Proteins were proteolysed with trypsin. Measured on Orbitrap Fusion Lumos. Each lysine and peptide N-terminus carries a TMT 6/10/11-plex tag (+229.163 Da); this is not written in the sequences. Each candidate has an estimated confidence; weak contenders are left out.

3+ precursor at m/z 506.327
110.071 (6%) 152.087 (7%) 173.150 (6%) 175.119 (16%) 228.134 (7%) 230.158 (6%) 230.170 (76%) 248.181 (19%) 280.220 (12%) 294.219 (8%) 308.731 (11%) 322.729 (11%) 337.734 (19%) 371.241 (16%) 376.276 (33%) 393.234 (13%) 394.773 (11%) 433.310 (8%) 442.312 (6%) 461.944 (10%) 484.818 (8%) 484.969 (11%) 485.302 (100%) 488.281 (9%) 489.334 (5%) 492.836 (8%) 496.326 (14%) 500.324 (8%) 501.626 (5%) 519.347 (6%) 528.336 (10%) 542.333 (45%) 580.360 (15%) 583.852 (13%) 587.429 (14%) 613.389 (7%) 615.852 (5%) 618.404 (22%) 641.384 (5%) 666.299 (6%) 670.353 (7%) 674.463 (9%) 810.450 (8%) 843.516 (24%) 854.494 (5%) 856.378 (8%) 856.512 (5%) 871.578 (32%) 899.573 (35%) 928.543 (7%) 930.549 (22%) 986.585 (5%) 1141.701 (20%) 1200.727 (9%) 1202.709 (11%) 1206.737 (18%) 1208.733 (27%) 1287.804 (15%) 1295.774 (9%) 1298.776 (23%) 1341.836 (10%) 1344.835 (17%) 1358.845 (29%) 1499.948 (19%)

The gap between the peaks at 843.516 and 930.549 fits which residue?
Gap 87.033: serine (S), residue mass 87.032.

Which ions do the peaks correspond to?
mz,ion
376.276,y1 +K
618.404,y3 +LE
843.516,y5 +PQ
930.549,y6 +S
587.429,b1 +K
294.219,b1 2+
674.463,b2 +S
337.734,b2 2+
899.573,b4 +PQ
1141.701,b6 +LE
871.578,a4
500.324,p-H2O 3+
230.170,tag ion

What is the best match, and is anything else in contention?
KSPQLEK
Confidence: strong

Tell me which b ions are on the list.
b1, b2, b4 and b6.

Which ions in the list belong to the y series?
y1, y3, y5 and y6.